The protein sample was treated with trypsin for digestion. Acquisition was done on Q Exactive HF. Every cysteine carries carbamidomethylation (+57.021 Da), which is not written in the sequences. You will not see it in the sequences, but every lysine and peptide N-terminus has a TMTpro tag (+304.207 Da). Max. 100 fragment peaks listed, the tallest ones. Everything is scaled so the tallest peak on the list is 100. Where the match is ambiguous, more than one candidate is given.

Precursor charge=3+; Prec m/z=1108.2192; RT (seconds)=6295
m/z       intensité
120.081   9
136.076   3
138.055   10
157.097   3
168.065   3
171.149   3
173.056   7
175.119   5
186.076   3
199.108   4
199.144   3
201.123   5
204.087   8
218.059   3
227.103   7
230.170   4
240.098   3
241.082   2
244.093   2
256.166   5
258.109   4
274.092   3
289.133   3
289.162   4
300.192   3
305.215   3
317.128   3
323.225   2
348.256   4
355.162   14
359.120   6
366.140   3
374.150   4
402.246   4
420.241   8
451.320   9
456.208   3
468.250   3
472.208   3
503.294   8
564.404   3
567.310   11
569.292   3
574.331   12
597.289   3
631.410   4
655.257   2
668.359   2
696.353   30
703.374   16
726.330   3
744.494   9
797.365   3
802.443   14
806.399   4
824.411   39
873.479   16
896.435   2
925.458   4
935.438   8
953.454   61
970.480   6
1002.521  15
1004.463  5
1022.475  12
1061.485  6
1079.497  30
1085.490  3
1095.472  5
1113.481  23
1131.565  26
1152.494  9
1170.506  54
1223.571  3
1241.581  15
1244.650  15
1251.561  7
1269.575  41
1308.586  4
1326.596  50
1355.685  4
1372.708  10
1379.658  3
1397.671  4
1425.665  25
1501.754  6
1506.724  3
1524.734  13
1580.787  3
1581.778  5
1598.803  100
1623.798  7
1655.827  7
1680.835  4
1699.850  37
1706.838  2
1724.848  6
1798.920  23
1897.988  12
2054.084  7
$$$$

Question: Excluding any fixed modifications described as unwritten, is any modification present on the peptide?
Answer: No, nothing to report.

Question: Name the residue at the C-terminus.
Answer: R, that is, arginine.

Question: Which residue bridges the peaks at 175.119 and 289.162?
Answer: With a residue mass of 114.043, asparagine (N) matches the gap of 114.043.

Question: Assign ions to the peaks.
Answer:
  175.12 y(1)
  289.16 y(2)
  402.25 y(3)
  503.29 y(4)
  574.33 y(5)
  703.37 y(6)
  802.44 y(7)
  873.48 y(8)
  1002.52 y(9)
  1131.57 y(10)
  1244.65 y(11)
  1372.71 y(12)
  1501.75 y(13)
  1598.80 y(14)
  1699.85 y(15)
  1798.92 y(16)
  1897.99 y(17)
  2054.08 y(19)
  420.24 b(1)
  567.31 b(2)
  696.35 b(3)
  824.41 b(4)
  953.45 b(5)
  1113.48 b(6)
  1170.51 b(7)
  1269.58 b(8)
  1326.60 b(9)
  1425.67 b(10)
  1524.73 b(11)
  1623.80 b(12)
  1724.85 b(13)
  1355.69 y(12)-NH3
  1580.79 y(14)-H2O
  1581.78 y(14)-NH3
  806.40 b(4)-H2O
  935.44 b(5)-H2O
  1095.47 b(6)-H2O
  1152.49 b(7)-H2O
  1251.56 b(8)-H2O
  1308.59 b(9)-H2O
  1506.72 b(11)-H2O
  1706.84 b(13)-H2O
  668.36 a(3)
  925.46 a(5)
  1085.49 a(6)
  1241.58 a(8)
  1397.67 a(10)
  157.10 int GV
  171.15 int VV-CO
  199.11 int TP
  199.14 int VV
  201.12 int VT
  218.06 int CG
  227.10 int PE
  240.10 int EQ-H2O
  256.17 int VGV
  258.11 int EQ
  300.19 int VVT
  317.13 int CGV
  355.16 int PEQ
  374.15 int CGVG
  456.21 int TPEQ
  597.29 int PEQIE
  726.33 int PEQIEE
  120.08 immonium F
  305.22 whole tag

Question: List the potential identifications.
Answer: {"DFEQECGVGVVVTPEQIEEAVEATINR": 0.99}

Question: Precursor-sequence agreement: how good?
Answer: Calc. m/z 1108.2193, error -0.1 ppm.

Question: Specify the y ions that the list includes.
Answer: y1, y2, y3, y4, y5, y6, y7, y8, y9, y10, y11, y12, y13, y14, y15, y16, y17 and y19.